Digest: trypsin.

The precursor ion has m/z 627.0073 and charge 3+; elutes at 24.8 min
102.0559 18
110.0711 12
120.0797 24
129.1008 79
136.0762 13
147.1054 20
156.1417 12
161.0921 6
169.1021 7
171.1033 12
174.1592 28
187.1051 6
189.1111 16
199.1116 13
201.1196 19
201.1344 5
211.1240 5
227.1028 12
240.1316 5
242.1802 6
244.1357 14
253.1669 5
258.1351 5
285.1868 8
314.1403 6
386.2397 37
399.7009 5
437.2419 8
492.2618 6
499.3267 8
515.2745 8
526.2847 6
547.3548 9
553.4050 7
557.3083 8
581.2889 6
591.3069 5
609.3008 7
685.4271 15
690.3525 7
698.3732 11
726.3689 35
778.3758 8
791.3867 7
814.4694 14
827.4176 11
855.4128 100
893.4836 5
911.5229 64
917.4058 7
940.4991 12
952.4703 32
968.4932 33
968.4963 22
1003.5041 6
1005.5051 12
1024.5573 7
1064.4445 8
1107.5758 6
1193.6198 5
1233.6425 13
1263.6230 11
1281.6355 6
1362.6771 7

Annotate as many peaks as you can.
386.2397 [y4], 499.3267 [y5 +L], 685.4271 [y7 +SV], 814.4694 [y8 +E], 911.5229 [y9 +P], 492.2618 [b4], 726.3689 [b6 +PH], 855.4128 [b7 +E], 968.4963 [b8 +L], 1281.6355 [b11 +PES], 1263.6230 [b11-H2O], 1362.6771 [b12-H2O], 161.0921 [a2], 698.3732 [a6], 827.4176 [a7], 940.4991 [a8], 227.1028 [PE internal], 102.0559 [E immonium], 110.0711 [H immonium], 120.0797 [F immonium]

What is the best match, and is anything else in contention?
TSFRPHELPESVLPAAK (99%)

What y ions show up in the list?
y4, y5, y7, y8 and y9.

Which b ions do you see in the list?
b4, b6, b7, b8 and b11.

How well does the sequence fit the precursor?
Calc. m/z 627.0073, error +0.1 ppm.

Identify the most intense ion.
The signal at m/z 855.4128 is annotated b7: the first 7 residues (TSFRPHE), charge 1+.